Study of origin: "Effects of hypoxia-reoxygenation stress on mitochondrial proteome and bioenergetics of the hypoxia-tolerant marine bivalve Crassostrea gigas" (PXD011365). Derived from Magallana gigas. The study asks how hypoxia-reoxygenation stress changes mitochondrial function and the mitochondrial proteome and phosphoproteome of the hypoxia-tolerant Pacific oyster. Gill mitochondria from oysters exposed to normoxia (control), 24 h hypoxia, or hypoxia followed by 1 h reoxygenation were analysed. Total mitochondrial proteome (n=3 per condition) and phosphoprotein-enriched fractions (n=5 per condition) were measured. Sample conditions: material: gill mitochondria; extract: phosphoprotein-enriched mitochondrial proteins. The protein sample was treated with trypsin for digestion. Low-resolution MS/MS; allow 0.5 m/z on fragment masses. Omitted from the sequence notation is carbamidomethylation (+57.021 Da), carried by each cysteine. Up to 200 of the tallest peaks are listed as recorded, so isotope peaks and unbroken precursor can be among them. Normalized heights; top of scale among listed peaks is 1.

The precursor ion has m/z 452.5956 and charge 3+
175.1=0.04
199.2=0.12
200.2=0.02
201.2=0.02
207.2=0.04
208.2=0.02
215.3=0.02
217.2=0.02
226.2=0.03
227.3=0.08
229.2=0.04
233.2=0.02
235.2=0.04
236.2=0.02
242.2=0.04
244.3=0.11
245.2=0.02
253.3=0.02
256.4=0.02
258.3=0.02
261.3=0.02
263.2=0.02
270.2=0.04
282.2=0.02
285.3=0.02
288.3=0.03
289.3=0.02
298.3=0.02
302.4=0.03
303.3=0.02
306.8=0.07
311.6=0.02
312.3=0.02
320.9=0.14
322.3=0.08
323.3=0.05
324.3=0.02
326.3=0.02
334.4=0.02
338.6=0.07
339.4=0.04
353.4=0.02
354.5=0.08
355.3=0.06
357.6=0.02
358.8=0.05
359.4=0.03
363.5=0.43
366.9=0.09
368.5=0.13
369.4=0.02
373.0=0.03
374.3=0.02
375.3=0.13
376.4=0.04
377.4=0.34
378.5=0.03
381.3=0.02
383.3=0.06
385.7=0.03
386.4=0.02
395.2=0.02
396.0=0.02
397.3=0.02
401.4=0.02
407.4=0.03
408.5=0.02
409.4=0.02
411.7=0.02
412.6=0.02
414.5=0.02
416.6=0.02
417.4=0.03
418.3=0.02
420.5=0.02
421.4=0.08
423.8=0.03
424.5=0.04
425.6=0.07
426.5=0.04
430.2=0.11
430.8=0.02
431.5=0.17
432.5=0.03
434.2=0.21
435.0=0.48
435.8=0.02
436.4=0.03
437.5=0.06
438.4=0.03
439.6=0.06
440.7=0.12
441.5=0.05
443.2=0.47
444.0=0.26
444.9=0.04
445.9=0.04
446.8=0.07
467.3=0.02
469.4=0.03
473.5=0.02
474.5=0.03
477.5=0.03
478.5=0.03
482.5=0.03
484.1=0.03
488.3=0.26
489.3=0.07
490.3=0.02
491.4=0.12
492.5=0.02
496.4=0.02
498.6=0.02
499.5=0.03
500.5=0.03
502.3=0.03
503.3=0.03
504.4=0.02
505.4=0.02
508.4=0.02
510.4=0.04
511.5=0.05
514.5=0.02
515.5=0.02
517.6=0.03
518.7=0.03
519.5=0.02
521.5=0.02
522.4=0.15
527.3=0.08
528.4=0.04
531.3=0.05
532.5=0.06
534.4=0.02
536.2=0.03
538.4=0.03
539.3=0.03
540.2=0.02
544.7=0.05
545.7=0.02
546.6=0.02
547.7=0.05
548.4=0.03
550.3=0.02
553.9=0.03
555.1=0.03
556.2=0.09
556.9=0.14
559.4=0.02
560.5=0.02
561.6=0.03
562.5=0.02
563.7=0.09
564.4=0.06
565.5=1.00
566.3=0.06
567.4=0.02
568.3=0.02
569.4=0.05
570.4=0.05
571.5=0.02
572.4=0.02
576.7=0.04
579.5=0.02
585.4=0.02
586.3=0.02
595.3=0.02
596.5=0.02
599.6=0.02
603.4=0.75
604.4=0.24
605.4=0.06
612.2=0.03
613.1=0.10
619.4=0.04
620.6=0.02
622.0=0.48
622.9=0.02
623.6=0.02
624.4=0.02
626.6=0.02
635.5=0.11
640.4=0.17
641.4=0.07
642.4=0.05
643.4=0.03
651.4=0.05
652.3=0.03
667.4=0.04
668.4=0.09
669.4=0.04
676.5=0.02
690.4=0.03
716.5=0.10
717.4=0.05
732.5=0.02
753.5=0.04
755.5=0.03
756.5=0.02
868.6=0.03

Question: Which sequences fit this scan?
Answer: LLRQELDLMPK
Estimated confidence: confident

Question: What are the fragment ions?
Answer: 199.2 (a2) | 244.3 (y2) | 320.9 (b5 2+) | 368.5 (b6-H2O 2+) | 375.3 (y3) | 376.4 (y3 isotope) | 377.4 (b6 2+) | 383.3 (b3) | 435.0 (b7 2+) | 488.3 (y4) | 489.3 (y4 isotope) | 491.4 (b8 2+) | 511.5 (b4) | 565.5 (y9 2+) | 603.4 (y5) | 604.4 (y5 isotope) | 613.1 (y10-H2O 2+) | 622.0 (y10 2+) | 640.4 (b5) | 641.4 (b5 isotope) | 716.5 (y6) | 717.4 (y6 isotope) | 753.5 (b6) | 868.6 (b7)

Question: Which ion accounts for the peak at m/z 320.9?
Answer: m/z 320.9 represents b5 2+, namely the first 5 residues (LLRQE), charge 2+.

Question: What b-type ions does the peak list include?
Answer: b3, b4, b5, b6, b7 and b8.